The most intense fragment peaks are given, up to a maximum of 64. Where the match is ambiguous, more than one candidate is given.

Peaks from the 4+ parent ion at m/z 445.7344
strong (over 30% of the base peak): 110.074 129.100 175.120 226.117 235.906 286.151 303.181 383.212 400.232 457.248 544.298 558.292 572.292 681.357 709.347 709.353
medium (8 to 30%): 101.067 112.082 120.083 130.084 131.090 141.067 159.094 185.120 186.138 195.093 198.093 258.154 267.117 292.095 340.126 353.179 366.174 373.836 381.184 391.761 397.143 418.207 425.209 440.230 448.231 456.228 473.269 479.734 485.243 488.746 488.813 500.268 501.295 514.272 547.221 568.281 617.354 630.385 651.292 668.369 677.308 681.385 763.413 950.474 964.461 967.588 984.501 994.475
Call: RTGWAHTTTPLTGPQR 99%
PTMs: none
Mass error: -5.1 ppm
Cleavages seen: 9 of 15
Protein match: beta-fructofuranosidase (Cgl2643, Q8NMD5)
Protein's organism: Corynebacterium glutamicum
Precursor neutral mass: 1778.908 Da
Assigned peaks:
  175.120 y1 +R
  303.181 y2 +Q
  400.232 y3 +P
  457.248 y4 +G
  558.292 y5 +T
  258.154 b2 +RT
  572.292 b5 +GWA
  709.353 b6 +H
  456.228 b8²⁺ +TT
  286.151 y2-NH3
  440.230 y4-NH3
  994.475 b9-H2O
  544.298 a5
  681.357 a6
  110.074 imm H
  159.094 imm W

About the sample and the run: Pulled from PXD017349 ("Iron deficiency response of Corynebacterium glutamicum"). Sample species: Corynebacterium glutamicum ATCC 13032. Recorded for this sample: strain: ATCC 13032; genotype: wild type; material: cells; medium: glucose minimal medium; time: late exponential phase; treatment: regular iron; dose: 36 µM iron. The digestion used trypsin. The instrument used was TripleTOF 6600.